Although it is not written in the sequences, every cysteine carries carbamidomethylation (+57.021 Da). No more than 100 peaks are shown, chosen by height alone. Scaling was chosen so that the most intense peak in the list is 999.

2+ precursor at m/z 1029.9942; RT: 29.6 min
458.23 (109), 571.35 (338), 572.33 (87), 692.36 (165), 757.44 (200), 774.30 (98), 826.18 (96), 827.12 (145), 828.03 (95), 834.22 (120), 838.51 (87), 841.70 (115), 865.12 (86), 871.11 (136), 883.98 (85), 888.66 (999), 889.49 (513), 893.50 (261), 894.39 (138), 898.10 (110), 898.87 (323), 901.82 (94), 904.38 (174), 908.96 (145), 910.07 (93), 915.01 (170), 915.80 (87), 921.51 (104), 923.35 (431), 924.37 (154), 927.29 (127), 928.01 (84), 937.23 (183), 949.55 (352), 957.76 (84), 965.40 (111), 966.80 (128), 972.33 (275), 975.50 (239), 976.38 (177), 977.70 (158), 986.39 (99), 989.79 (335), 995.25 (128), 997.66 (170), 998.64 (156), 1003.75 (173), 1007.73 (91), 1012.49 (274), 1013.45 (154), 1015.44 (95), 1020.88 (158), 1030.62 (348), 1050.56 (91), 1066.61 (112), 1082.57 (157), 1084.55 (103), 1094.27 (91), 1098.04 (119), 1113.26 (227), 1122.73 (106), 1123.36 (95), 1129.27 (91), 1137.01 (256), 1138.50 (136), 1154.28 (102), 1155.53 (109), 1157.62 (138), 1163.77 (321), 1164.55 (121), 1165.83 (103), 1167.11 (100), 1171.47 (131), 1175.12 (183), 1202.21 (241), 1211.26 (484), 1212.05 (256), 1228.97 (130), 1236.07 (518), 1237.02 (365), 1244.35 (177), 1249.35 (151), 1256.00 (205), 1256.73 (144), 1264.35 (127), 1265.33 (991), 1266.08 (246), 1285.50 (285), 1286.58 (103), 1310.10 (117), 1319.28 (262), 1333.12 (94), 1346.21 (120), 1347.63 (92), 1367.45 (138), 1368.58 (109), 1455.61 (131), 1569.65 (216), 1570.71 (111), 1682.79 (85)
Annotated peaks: y8 888.66, y8+i 889.49, y16(2+) 923.35, y11 1285.50, a8 893.50, y9 975.50, y14 1569.65, b7-NH3 757.44, y9+i 976.38, b8-NH3 904.38, y6 692.36, p-H2O(2+) 1020.88, b12 1367.45, y10 1138.50, y13 1455.61, b10 1171.47, y14+i 1570.71, b12+i 1368.58, b8 921.51, y11+i 1286.58, b9 1084.55, b7 774.30, y15 1682.79
Plausible peptides: {"NVYINGIM[Oxidation]YSPVSNTNEK": "confident"}
Modifications: oxidation on M8 | Precursor error: +0.5 ppm | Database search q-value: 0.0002 | Protein: Alpha-2-macroglobulin (A2M, F6RI47) | Protein's organism: Equus caballus | Precursor neutral mass: 2057.974 Da | Order not shown by the fragments: N1-V2, G6-I7, P11-V12, S13-K18

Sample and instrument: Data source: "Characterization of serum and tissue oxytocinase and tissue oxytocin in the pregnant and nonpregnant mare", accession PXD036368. Organism of origin: Equus caballus. Enzyme: trypsin. The measurements were made on Orbitrap Fusion. Fragment m/z values are accurate only to about 0.5.